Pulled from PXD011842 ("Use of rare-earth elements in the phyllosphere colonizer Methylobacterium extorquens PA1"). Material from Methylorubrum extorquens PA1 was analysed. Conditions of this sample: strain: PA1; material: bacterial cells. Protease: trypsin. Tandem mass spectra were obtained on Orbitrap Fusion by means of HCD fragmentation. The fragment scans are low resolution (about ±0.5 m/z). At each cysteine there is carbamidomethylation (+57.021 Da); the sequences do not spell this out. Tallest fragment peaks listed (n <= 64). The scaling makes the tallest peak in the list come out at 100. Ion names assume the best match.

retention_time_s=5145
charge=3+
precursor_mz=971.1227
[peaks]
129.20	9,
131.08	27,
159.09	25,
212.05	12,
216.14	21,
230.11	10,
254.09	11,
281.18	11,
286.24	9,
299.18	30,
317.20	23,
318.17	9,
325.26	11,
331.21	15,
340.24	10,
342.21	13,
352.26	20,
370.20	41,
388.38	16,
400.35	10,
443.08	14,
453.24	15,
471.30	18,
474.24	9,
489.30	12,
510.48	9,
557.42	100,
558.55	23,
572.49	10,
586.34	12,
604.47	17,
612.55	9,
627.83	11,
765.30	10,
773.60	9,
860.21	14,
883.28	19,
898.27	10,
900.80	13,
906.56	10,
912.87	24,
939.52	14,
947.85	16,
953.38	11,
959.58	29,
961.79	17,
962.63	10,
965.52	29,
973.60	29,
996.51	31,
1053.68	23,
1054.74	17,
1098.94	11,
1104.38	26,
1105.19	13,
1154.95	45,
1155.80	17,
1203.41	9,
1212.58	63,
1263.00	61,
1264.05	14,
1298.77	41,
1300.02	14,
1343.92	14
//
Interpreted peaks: 557.42 = y5; 1263.00 = y23²⁺; 1154.95 = y21²⁺; 370.20 = b5-H2O; 299.18 = b4-H2O; 965.52 = parent-H2O³⁺; 973.60 = y9; 131.08 = a2; 1104.38 = y20²⁺; 159.09 = b2; 317.20 = b4; 558.55 = y5 isotope; 1053.68 = y19²⁺; 216.14 = b3; 471.30 = b6-H2O; 604.47 = b7; 388.38 = b5; 331.21 = y3; 939.52 = y17²⁺; 586.34 = b7-H2O; 489.30 = b6; 612.55 = y11²⁺; 773.60 = y7; 129.20 = y1-H2O; 510.48 = y14³⁺
Best match: SAGTATDTTDLDSFFSAHLAETDPEIAK [0.99]
PTMs: none | Error: +1.9 ppm | Backbone bonds with an ion: 15 of 27 | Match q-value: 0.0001 | From protein: Serine hydroxymethyltransferase (glyA, A9VYW6) | Position in protein: 2-29 | Organism: Methylorubrum extorquens | Precursor neutral mass: 2910.346 Da | Stretches of unproven order: S1-A2, D10-L11, D12-F14, F15-A17, H18-L19, A20-E21, T22-D23, P24-E25, I26-K28